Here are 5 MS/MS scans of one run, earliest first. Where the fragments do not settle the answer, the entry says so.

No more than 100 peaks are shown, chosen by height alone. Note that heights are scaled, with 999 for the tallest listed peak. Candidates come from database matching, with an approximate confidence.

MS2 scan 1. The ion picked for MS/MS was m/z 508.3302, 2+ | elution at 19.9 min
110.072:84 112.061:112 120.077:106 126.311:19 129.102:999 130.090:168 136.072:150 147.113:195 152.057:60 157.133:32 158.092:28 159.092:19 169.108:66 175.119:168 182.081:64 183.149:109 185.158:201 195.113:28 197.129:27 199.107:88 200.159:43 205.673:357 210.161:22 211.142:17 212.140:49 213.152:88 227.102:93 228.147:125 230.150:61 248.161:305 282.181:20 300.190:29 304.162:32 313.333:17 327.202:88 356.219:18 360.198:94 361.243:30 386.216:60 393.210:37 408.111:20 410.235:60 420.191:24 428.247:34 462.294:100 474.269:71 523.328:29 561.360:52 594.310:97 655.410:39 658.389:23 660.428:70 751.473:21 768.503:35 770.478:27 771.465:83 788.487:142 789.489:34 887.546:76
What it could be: {"KVQVVTITK": 0.99}
Modified residues: none; Explained intensity: 46%; Protein match: Proteasome subunit beta 1 (psmB1, Q8U4C9); Position in protein: 179-187
Peak assignments: 129.102 [y(1)-H2O] | 147.113 [y(1)] | 210.161 [b(2)-H2O] | 211.142 [b(2)-NH3] | 230.150 [y(2)-H2O] | 248.161 [y(2)] | 282.181 [internal VVT-H2O] | 300.190 [internal VVT] | 327.202 [internal VQV] | 361.243 [y(3)] | 428.247 [internal QVVT] | 462.294 [y(4)] | 561.360 [y(5)] | 655.410 [b(6)] | 660.428 [y(6)] | 751.473 [b(7)-NH3] | 768.503 [b(7)] | 770.478 [y(7)-H2O] | 771.465 [y(7)-NH3] | 788.487 [y(7)] | 789.489 [y(7)+i] | 887.546 [y(8)]

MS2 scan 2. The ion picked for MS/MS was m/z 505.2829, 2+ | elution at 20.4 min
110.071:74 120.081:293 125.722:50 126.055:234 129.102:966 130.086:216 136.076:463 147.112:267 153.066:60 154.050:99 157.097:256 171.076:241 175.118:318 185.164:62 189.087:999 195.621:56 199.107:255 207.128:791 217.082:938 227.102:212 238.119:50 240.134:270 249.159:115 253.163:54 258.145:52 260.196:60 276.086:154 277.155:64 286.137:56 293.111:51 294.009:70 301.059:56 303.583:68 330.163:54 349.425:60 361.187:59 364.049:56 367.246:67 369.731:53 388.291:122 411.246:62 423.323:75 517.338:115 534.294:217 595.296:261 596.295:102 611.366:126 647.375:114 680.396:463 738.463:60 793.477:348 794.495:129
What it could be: {"SELYEKLK": 0.99}
Modified residues: none; Explained intensity: 50%; Protein match: DNA-directed RNA polymerase subunit Rpo1C (rpo1C, Q8U0M5); Position in protein: 24-31
Peak assignments: 129.102 [y(1)-H2O] | 130.086 [y(1)-NH3] | 136.076 [imm Y] | 147.112 [y(1)] | 189.087 [a(2)] | 217.082 [b(2)] | 260.196 [y(2)] | 330.163 [b(3)] | 388.291 [y(3)] | 517.338 [y(4)] | 534.294 [internal LYEK] | 680.396 [y(5)] | 793.477 [y(6)]

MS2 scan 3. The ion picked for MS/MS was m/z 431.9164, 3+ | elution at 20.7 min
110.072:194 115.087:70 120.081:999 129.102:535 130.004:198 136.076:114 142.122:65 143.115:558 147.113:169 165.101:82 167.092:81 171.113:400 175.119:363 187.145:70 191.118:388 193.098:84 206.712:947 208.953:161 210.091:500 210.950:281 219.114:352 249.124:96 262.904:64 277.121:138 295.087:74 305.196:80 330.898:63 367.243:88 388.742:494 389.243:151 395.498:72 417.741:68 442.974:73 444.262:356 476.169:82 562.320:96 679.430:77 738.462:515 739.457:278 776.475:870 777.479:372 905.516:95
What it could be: {"VAAFEPTKKFR": 0.99}
Modified residues: none; Explained intensity: 40%; Protein match: tRNA(Ile2) 2-agmatinylcytidine synthetase TiaS (tiaS, A0A5C0XU96); Position in protein: 298-308
Peak assignments: 120.081 [imm F] | 171.113 [b(2)] | 175.119 [y(1)] | 388.742 [y(6)^2] | 389.243 [y(6)^2+i] | 444.262 [y(7)-H2O^2] | 562.320 [y(9)^2] | 679.430 [y(5)] | 776.475 [y(6)] | 777.479 [y(6)+i] | 905.516 [y(7)]

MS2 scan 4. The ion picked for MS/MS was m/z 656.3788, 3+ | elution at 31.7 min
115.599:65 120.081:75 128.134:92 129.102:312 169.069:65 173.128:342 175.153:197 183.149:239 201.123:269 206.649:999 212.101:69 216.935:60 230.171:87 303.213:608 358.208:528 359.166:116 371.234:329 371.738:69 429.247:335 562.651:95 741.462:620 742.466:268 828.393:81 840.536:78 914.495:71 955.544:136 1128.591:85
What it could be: {"SIVKPTSAEVDVPIIDKR": 0.90}
Modified residues: none; Explained intensity: 41%; Protein match: Translation initiation factor 5A (eif5a, Q8U1E4); Position in protein: 57-74
Peak assignments: 173.128 [a(2)] | 201.123 [b(2)] | 303.213 [y(2)] | 371.234 [y(6)^2] | 371.738 [y(6)^2+i] | 741.462 [y(6)] | 742.466 [y(6)+i] | 840.536 [y(7)]

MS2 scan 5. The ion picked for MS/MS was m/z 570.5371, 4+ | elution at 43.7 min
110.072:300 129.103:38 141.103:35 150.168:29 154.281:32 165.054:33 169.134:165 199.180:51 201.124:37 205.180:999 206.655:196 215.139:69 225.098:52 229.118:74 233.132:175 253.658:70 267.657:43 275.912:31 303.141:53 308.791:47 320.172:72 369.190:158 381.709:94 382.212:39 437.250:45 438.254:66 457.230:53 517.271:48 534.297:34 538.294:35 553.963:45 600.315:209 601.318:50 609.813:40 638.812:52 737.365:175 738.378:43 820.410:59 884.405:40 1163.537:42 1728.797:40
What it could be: {"M(ox)LLSHVELIDDIM(ox)HYRVY": 0.60}
Peak assignments: 110.072 [imm H] | 233.132 [a(2)] | 369.190 [y(5)^2] | 437.250 [y(3)] | 457.230 [internal HYR] | 600.315 [y(4)] | 601.318 [y(4)+i] | 737.365 [y(5)] | 820.410 [y(6)-CH4SO] | 884.405 [y(6)]

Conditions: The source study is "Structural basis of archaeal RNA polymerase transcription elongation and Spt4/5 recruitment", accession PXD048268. The sample comes from Pyrococcus furiosus. Structure-function study of archaeal RNA polymerase and Spt4/5 in Pyrococcus furiosus. Affinity purification-mass spectrometry compared His-tagged RNA polymerase (rpoD-tagged strain) pulldowns with a His-tag-only control strain to identify interacting proteins, four replicates each. Sample details: material: His-tag affinity eluate from cell lysate; genotype: His-tagged rpoD (RNA polymerase subunit D); treatment: pulldown bait: His-tagged RNA polymerase; time: 12 hours growth; medium: half-strength SME with yeast extract, peptone, pyruvate; setting: 95 °C, anaerobic. Proteins were proteolysed with trypsin. Analysis was carried out on Q Exactive HF.